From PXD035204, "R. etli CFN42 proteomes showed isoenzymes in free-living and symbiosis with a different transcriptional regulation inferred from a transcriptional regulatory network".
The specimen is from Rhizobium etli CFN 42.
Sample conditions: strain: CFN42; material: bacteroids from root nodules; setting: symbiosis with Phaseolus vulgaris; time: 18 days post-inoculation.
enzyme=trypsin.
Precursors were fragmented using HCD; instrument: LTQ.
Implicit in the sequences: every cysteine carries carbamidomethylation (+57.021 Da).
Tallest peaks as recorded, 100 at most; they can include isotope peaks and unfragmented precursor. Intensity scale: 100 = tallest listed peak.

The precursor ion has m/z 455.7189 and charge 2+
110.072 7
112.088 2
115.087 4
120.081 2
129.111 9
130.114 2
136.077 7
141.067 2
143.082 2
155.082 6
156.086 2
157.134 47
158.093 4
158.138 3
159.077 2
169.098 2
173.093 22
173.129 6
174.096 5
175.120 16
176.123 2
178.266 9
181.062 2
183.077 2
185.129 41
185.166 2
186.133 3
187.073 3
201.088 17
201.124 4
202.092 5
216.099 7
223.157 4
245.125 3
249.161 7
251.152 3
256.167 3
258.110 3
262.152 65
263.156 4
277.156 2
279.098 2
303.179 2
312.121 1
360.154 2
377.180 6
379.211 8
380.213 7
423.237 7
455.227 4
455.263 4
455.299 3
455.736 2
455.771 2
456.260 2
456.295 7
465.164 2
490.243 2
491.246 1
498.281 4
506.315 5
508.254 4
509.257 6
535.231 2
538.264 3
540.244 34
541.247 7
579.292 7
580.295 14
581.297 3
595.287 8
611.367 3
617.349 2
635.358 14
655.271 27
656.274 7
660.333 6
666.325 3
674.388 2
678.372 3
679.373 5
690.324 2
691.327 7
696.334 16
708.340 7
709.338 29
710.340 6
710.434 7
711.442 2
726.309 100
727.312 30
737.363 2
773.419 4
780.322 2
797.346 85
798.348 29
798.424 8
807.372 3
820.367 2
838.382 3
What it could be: {"IAADYDSR": 0.99}
Modifications: none | Theoretical neutral mass: 909.4192 Da | Precursor mass error: +4.4 ppm | Share of listed intensity explained: 59% | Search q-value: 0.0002 | Organism: Rhizobium etli | Neutral mass: 909.423 Da | Residues whose order the peaks leave open: none
Fragment ions: y1 (175.120), y2 (262.152), y3 (377.180), y4 (540.244), y5 (655.271), y6 (726.309), y7 (797.346), b2 (185.129), b3 (256.167), y1-NH3 (158.093), y2-NH3 (245.125), y3-NH3 (360.154), y7-NH3 (780.322), a2 (157.134), int. AA-CO (115.087), int. AA (143.082), int. AD-CO (159.077), int. AD (187.073), int. AAD (258.110), int. DY (279.098), int. ADYD (465.164), immonium R-NH3 (112.088), immonium Y (136.077), a2 isotope (158.138), y1 isotope (176.123), b2 isotope (186.133), y2 isotope (263.156), y4 isotope (541.247), y5 isotope (656.274), y6 isotope (727.312), y7 isotope (798.348)